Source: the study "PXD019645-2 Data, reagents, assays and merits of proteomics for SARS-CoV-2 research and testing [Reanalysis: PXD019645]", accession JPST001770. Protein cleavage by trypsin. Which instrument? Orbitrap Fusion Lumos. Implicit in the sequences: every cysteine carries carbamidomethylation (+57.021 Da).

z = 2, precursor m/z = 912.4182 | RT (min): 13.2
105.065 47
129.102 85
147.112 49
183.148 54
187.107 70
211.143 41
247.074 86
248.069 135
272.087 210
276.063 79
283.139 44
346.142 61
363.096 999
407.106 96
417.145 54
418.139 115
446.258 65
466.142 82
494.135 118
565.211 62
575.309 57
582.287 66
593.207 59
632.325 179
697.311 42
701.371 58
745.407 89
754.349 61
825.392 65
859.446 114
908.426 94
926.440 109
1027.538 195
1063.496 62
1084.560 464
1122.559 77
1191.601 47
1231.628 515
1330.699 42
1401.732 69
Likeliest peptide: SCDMVFGPANLGEDAIK [confident]
Molecular formula: C77H122N20O27S2 | Calculated monoisotopic mass: 1822.8230 Da | Error: -0.6 ppm | Backbone bonds with an ion: 12 of 16 | Observed mass: 1822.822 Da
Ions assigned: 363.096 is b3, 1231.628 is y12, 1084.560 is y11, 1027.538 is y10, 632.325 is y6, 248.069 is b2, 494.135 is b4, 859.446 is y8, 407.106 is CDM internal, 745.407 is y7, 247.074 is DM internal, 129.102 is y1-H2O, 466.142 is a4, 276.063 is CD internal, 582.287 is PANLGE internal, 446.258 is y4, 565.211 is a5, 346.142 is DMV internal, 593.207 is b5, 575.309 is y5, 147.112 is y1, 283.139 is PAN internal, 1330.699 is y13